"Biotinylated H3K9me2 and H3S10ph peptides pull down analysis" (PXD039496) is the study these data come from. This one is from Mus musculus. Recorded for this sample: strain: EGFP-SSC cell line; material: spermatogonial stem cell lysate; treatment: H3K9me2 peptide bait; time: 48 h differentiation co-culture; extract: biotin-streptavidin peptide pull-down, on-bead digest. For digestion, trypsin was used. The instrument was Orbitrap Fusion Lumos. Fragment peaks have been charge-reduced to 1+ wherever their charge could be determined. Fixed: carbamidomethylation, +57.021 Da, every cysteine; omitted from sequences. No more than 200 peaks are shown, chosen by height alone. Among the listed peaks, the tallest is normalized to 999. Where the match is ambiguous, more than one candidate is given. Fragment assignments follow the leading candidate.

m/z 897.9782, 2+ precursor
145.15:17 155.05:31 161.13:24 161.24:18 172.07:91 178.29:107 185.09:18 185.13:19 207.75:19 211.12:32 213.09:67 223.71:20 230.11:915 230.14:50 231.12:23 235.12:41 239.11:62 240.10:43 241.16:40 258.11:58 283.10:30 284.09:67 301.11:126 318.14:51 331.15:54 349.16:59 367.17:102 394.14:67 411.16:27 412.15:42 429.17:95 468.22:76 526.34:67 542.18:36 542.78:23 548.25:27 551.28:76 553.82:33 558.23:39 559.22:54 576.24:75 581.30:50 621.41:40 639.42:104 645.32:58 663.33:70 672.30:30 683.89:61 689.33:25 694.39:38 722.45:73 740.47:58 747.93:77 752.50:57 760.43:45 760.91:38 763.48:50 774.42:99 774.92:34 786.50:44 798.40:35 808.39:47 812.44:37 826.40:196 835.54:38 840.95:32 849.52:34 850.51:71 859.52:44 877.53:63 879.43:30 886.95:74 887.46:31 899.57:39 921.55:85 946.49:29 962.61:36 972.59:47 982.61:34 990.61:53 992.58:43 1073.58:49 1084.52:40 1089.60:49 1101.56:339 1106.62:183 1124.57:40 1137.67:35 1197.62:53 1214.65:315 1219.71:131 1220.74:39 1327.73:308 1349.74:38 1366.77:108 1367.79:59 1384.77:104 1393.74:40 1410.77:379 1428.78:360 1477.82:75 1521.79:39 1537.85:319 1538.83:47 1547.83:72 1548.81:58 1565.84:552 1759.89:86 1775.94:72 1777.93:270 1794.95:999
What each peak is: 849.52 y_7 | 1106.62 y_10 +DAA | 553.82 y_10^2+ | 1219.71 y_11 +I | 1366.77 y_12 +F | 683.89 y_12^2+ | 747.93 y_13^2+ +Q | 812.44 y_14^2+ +E | 172.07 b_2 +GN | 301.11 b_3 +E | 429.17 b_4 +Q | 576.24 b_5 +F | 689.33 b_6 +I | 1089.60 y_10-NH3 | 1349.74 y_12-NH3 | 1477.82 y_13-NH3 | 155.05 b_2-NH3 | 283.10 b_3-H2O | 284.09 b_3-NH3 | 411.16 b_4-H2O | 412.15 b_4-NH3 | 558.23 b_5-H2O | 559.22 b_5-NH3 | 672.30 b_6-NH3 | 1794.95 p
Candidates, best first:
1) GNEQFIDAANIIKHPK | very likely
Modifications: none
Molecular formula: C80H127N23O24
Theoretical neutral mass: 1793.9424 Da
Bonds covered: 6 of 15
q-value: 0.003
From protein: trypsin (Try10, Q792Z1)
Position in protein: 83-98
Species: Mus musculus
Peptide ends: one end was not made by the enzyme
Stretches of unproven order: G1-N2, D7-A9, N10-K16